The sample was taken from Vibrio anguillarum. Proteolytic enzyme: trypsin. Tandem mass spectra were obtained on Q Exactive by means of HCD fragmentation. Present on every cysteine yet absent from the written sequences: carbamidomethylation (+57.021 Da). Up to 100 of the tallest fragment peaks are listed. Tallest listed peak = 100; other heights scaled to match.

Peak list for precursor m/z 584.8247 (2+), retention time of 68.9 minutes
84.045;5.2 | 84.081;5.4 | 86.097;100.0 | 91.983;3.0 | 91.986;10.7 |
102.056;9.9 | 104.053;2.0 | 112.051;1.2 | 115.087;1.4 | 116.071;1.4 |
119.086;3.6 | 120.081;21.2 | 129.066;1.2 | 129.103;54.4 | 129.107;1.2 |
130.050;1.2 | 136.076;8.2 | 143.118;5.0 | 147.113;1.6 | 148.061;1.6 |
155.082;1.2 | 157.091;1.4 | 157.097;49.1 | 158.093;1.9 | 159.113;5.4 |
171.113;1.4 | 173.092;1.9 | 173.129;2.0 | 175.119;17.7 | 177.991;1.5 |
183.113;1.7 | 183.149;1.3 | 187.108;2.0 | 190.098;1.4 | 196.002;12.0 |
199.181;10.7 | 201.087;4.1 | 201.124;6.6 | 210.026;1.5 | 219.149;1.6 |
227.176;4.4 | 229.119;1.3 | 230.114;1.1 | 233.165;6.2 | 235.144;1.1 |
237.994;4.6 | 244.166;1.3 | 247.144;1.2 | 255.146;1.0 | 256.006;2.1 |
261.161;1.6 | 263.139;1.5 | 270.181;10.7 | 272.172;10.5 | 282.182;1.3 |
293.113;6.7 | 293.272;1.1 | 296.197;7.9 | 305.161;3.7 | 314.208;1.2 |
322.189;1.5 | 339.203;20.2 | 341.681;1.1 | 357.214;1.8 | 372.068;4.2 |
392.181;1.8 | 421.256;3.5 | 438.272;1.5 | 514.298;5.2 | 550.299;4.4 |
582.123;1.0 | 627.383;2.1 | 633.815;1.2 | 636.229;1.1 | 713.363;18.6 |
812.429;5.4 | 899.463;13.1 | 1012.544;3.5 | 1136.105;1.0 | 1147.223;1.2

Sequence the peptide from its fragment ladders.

Precursor (2+) at m/z 584.8247: neutral mass 1167.635 Da.

y series | from C-terminus | start H2O + H+ (19.018):
y1 175.119: +156.101 = R
y2 322.189: +147.070 = F
y3 421.256: +99.067 = V
y4 550.299: +129.043 = E
y5 713.363: +163.064 = Y
y6 812.429: +99.066 = V
y7 899.463: +87.034 = S
y8 1012.544: +113.081 = L/I
MH+ - last y ion: 156.10 = maybe R, or G + V; order not shown

b ladder as read from the N-terminus, with a proton (1.007) as the base:
b? 157.097: +156.090 = maybe R, or G + V; order not shown
b? 270.181: +113.084 = L/I
b? 357.214: +87.033 = S

Together the steps give [gap 156.090]LSVYEVFR, with each open stretch written as its mass. L = Leu or Ile.

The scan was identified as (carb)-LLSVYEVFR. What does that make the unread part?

156.090: (carb)-L, 156.090 by calculation
Calculated mass 1167.629 Da; observed 1167.635 Da.

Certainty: 90%
Assigned peaks: 175.119 is y1, 322.189 is y2, 421.256 is y3, 550.299 is y4, 713.363 is y5, 812.429 is y6, 899.463 is y7, 1012.544 is y8, 157.097 is b1, 270.181 is b2, 357.214 is b3, 158.093 is y1-17, 305.161 is y2-17, 339.203 is b3-18, 438.272 is b4-18, 129.103 is a1, 159.113 is internal SV-28, 173.129 is internal LS-28, 183.113 is internal LS-18, 187.108 is internal SV, 201.124 is internal LS, 219.149 is internal VF-28, 229.119 is internal EV, 235.144 is internal VY-28, 247.144 is internal VF, 263.139 is internal VY, 293.113 is internal YE, 392.181 is internal VYE, 84.045 is Imm-E-18, 86.097 is Imm-L/I, 102.056 is Imm-E, 120.081 is Imm-F, 136.076 is Imm-Y